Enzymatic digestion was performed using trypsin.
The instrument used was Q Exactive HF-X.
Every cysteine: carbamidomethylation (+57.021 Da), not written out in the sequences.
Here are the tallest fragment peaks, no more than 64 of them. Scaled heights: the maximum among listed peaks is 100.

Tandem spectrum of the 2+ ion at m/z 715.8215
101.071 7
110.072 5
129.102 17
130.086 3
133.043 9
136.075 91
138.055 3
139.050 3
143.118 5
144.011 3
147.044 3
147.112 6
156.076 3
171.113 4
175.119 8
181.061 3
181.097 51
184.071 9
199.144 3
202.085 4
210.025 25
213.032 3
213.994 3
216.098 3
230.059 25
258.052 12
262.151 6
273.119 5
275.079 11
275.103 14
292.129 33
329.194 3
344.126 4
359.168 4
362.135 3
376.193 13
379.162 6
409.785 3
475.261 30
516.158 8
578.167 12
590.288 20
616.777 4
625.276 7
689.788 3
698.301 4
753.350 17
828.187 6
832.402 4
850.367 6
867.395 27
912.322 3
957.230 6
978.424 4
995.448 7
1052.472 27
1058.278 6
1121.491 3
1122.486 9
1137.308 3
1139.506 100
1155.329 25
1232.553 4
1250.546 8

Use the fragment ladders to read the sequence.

The precursor sits at m/z 715.8215 with charge 2+, so the neutral mass is 1429.628 Da.

y ions in order from the C-terminus, measured from water plus a proton (19.018):
y1 175.119: +156.101 = R
y2 262.151: +87.032 = S
y3 376.193: +114.042 = N
y4 475.261: +99.068 = V
y5 590.288: +115.027 = D
y6 753.350: +163.062 = Y
y7 867.395: +114.045 = N
y8 995.448: +128.053 = Q
y9 1052.472: +57.024 = G
y10 1139.506: +87.034 = S
MH+ minus the last y ion: 291.13 = possibly Q + Y

b ions, from the N-terminus, starting at a proton (1.007):
b2 292.129: +291.122 = possibly Q + Y
b3 379.162: +87.033 = S

So far the sequence reads [291.122]SGQNYDVNSR, with masses in place of the unread parts.

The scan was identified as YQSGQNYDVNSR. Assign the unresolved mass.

291.122 = YQ (calculated 291.122)
Peptide mass: 1429.622 Da (calculated).

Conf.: almost certain
Peaks accounted for: imm(Q) (101.07), imm(Y) (136.08), y1 (175.12), internal QS (216.10), y2 (262.15), internal QSG (273.12), b2-NH3 (275.10), b2 (292.13), y3-NH3 (359.17), b3-NH3 (362.14), y3 (376.19), b3 (379.16), y4 (475.26), y5 (590.29), y11-H2O 2+ (625.28), y6 (753.35), y7-NH3 (850.37), y7 (867.40), y8-NH3 (978.42), y8 (995.45), y9 (1052.47), y10-H2O (1121.49), y10-NH3 (1122.49), y10 (1139.51), y11-NH3 (1250.55)